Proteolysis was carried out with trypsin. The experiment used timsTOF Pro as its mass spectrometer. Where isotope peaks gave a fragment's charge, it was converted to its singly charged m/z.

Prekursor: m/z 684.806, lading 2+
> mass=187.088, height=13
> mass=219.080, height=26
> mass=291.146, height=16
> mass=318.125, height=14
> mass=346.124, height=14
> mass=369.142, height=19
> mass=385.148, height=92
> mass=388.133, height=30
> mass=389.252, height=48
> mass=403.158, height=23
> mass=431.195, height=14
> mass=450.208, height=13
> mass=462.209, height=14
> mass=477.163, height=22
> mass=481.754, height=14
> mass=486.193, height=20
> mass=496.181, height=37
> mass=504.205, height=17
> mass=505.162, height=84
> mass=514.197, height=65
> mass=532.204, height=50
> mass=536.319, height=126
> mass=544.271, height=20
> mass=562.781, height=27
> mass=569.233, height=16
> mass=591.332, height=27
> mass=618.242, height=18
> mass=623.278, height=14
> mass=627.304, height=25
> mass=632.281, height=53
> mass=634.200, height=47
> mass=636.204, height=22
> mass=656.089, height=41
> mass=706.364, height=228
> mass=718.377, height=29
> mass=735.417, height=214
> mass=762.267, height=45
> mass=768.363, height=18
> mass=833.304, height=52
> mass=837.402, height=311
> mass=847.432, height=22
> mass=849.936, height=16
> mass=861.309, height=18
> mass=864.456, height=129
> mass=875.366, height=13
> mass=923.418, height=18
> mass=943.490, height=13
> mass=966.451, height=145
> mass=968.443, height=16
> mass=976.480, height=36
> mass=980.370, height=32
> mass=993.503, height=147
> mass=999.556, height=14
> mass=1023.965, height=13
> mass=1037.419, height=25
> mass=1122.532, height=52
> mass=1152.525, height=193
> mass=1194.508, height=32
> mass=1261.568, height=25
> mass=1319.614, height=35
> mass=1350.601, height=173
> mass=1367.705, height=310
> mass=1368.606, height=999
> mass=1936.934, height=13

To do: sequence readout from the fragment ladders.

In neutral form, the 2+ precursor at m/z 684.806 has a mass of 1367.597 Da.

Here is the y series, read from the C-terminus and starting from water plus a proton (19.018):
y? 389.252: +370.234 = a gap that this step does not resolve
y? 536.319: +147.067 = F
y? 735.417: +199.098 = tentatively A + Q, order unknown
y? 864.456: +129.039 = E
y? 993.503: +129.047 = E
y? 1122.532: +129.029 = E
Beyond the last y ion, up to the whole peptide (MH+): 246.07 = tentatively D + M, order unknown

We read the b series from the N-terminus, starting from a proton (1.007):
b? 505.162: +504.155 = a gap that this step does not resolve
b? 634.200: +129.038 = E
b? 762.267: +128.067 = Q
b? 833.304: +71.037 = A
b? 980.370: +147.066 = F
b? 1194.508: +214.138 = tentatively L/I + T, order unknown
From: last b ion; to: whole peptide (MH+ - H2O); difference: 156.09 = R

So far the sequence reads {246.07}EEEQAF{214.138}R, with masses in place of the unread parts.

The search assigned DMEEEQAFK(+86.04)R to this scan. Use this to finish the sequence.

DM accounts for the 246.07 gap (calc. 246.067).
K(+86.04) accounts for the 214.138 gap (calc. 214.132).
Total: 1367.603 Da calculated, 1367.597 Da from the precursor.

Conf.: fairly high
Fragment assignments:
a2: 219.080
int. EEE: 388.133
y2: 389.252
a4: 477.163
b4: 505.162
y3: 536.319
y9^2: 627.304
b5: 634.200
y5-17: 718.377
y5: 735.417
b6: 762.267
b7: 833.304
y6-17: 847.432
y6: 864.456
y7-17: 976.480
b8: 980.370
y7: 993.503
y8: 1122.532
b9: 1194.508
parent: 1368.606